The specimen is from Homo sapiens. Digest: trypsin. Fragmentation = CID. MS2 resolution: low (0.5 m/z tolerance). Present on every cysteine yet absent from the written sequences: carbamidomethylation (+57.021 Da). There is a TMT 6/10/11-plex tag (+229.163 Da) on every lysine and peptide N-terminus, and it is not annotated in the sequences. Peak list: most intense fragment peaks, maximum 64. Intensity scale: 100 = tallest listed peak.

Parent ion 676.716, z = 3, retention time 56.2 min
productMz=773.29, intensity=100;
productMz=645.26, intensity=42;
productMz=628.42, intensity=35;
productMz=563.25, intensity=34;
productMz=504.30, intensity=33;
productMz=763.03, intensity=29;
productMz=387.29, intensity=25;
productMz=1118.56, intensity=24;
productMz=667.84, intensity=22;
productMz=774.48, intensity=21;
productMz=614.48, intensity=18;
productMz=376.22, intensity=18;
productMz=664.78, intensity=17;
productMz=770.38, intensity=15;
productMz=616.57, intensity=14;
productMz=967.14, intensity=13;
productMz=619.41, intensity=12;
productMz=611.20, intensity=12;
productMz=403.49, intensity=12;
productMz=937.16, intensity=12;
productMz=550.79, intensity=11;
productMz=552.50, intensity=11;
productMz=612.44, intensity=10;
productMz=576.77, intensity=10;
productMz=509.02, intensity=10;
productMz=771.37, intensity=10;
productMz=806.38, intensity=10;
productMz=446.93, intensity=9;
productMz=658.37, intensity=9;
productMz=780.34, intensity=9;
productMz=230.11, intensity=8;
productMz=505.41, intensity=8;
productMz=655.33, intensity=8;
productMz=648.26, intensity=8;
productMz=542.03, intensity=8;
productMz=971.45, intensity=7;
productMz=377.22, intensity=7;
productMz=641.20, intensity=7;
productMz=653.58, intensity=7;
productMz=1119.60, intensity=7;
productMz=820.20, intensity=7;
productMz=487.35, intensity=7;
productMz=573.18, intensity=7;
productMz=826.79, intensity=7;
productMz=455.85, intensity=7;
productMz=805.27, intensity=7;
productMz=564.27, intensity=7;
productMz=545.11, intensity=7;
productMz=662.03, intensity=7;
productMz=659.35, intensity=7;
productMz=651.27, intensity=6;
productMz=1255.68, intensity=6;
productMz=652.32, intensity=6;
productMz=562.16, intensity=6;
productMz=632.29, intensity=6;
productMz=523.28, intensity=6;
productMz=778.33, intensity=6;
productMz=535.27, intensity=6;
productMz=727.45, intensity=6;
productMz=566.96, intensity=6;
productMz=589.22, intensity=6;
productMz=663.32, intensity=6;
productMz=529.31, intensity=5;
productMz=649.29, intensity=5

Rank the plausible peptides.
FSVLPPTFHPGDQK [near certain]

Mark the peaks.
773.29 is y5 | 628.42 is y9 2+ or b9 2+ | 563.25 is b3 | 504.30 is y2 | 763.03 is b12 2+ | 387.29 is y5 2+ or b5 2+ | 1118.56 is b8 | 667.84 is b10-H2O 2+ or y10-H2O 2+ | 774.48 is y5 isotope | 376.22 is y1 | 550.79 is b8-H2O 2+ | 658.37 is b4-H2O or y4-H2O | 505.41 is y2 isotope | 971.45 is b7 | 1119.60 is b8 isotope | 455.85 is y6 2+ | 564.27 is b3 isotope | 535.27 is a3 | 529.31 is y7 2+

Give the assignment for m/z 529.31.
m/z 529.31 = y7 2+; the last 7 residues (FHPGDQK), charge 2+.

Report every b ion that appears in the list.
b3, b7, b8 and b12.